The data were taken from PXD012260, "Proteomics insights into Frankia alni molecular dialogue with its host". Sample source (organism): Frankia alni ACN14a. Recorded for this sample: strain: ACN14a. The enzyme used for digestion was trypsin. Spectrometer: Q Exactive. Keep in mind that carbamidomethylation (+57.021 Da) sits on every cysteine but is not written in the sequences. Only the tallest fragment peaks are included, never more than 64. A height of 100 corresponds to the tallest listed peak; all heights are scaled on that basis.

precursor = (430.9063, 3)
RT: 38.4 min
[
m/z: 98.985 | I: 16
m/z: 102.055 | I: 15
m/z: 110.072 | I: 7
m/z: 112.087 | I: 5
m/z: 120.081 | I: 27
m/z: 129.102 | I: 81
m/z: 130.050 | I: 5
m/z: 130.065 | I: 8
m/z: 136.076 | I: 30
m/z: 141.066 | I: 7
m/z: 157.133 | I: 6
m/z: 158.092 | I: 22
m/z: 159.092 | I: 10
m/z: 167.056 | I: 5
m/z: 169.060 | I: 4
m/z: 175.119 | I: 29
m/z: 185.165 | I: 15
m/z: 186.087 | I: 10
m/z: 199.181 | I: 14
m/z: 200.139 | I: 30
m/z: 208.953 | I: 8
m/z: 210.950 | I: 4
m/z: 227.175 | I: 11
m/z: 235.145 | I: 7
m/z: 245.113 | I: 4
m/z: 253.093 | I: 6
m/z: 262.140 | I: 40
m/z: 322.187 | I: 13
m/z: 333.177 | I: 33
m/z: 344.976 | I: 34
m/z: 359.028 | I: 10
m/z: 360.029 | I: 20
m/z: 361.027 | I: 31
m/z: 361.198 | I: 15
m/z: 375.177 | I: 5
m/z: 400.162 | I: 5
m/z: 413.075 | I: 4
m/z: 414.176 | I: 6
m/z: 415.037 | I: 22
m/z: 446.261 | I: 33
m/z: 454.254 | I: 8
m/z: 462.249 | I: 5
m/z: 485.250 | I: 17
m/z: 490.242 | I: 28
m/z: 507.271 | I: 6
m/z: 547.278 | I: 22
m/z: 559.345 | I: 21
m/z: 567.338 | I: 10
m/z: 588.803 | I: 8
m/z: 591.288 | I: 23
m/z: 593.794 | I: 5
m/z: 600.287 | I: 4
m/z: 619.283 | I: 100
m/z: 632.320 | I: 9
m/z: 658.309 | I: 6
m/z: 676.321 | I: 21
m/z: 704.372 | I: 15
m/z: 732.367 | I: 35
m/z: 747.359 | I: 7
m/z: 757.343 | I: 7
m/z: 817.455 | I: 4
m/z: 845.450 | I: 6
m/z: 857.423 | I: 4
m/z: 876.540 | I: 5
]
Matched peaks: 102.055: E immonium | 112.087: R-NH3 immonium | 120.081: F immonium | 245.113: y2-NH3 | 262.140: y2 | 333.177: y3 | 361.198: b3 | 446.261: y4 | 462.249: a4 | 490.242: b4 | 559.345: y5 | 591.288: a5 | 619.283: b5 | 704.372: a6 | 732.367: b6 | 817.455: a7 | 845.450: b7
Peptide matches:
  RFGEEIILAKD, 0.99
PTMs: none; Monoisotopic mass: 1289.6980 Da; Intensity explained: 39%; Backbone bonds with an ion: 7 of 10; Protein match: Dehydrogenase (FRAAL2449, Q0RMZ8); Measured neutral mass: 1289.697 Da